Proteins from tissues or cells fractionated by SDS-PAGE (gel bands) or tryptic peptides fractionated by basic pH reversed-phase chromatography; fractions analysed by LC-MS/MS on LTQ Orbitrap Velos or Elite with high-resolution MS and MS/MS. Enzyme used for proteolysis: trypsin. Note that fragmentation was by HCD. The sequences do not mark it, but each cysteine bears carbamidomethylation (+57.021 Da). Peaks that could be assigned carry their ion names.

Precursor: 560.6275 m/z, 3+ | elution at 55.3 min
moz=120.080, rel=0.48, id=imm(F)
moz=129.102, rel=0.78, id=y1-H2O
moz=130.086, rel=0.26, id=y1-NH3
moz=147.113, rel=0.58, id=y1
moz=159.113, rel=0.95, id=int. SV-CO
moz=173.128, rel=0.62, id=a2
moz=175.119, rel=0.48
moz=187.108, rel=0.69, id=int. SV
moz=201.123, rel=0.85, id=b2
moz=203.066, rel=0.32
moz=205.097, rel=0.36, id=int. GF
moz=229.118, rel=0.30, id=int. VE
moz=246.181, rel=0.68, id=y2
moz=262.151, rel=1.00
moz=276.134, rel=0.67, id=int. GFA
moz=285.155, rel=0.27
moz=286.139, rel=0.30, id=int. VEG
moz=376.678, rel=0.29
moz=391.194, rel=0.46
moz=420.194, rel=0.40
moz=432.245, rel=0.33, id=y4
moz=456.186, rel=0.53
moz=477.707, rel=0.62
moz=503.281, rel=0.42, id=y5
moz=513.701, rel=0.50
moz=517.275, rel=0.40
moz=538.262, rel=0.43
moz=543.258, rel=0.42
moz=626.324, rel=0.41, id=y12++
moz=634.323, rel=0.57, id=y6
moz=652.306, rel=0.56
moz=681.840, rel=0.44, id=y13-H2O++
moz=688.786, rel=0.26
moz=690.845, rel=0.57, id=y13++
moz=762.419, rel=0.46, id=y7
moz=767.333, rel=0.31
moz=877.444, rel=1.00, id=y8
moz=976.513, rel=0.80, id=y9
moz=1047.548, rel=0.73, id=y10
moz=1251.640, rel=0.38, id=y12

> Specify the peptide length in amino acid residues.
The peptide has 16 residues.

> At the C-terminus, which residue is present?
Lysine, symbol K.

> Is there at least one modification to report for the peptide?
None to report.

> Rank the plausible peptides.
1. LSVEGFAVDKMAGEVK | firm, 99%

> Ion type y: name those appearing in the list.
y1, y2, y4, y5, y6, y7, y8, y9, y10, y12 and y13.

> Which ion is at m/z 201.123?
Assignment for m/z 201.123: b2, i.e. the first 2 residues (LS), charge 1+.